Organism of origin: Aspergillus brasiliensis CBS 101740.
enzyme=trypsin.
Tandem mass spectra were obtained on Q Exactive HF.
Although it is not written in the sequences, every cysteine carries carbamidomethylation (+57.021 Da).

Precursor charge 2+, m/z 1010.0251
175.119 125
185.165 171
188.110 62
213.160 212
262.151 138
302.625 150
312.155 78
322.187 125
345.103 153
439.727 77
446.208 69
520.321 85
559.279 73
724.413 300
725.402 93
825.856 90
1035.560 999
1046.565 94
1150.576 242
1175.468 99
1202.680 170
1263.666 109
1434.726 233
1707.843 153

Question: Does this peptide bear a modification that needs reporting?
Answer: None to report.

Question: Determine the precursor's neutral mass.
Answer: The value is 2018.036 Da, the product of (m/z − 1.00728) and 2.

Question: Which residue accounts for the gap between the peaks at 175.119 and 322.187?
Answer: The two peaks differ by 147.068; this matches phenylalanine (F), residue mass 147.068.

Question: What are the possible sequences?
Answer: VLVGSEGNLDPVDGFVVFR [very likely, 90%]

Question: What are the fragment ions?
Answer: y9 1035.56, y6 724.41, y10 1150.58, y13 1434.73, b2 213.16, a2 185.17, y16 1707.84, y1 175.12, y2 322.19, y11 1263.67, y4 520.32, internal-DPV 312.16

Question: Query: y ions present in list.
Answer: y1, y2, y4, y6, y9, y10, y11, y13 and y16.

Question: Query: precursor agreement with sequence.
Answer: Calculated m/z: 1010.0309; error: -5.8 ppm.